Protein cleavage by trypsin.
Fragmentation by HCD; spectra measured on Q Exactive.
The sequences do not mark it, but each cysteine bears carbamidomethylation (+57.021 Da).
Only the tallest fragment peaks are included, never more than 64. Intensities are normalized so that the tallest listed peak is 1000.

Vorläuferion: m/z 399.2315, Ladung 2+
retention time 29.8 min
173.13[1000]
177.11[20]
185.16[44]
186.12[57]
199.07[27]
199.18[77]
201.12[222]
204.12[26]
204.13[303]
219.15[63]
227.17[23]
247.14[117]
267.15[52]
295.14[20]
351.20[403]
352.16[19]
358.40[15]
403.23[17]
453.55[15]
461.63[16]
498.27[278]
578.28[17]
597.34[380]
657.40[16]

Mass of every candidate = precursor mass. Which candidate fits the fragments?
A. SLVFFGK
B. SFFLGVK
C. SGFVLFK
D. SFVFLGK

(A)
How many b and y ions match? 5 for A, 0 for B, 0 for C and 1 for D.

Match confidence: very high, 99%
Explained peaks: a2 173.13, y2-H2O 186.12, b2 201.12, y2 204.13, internal VF-CO 219.15, internal VF 247.14, internal FF-CO 267.15, internal FF 295.14, y3 351.20, internal FFG 352.16, y4 498.27, y5 597.34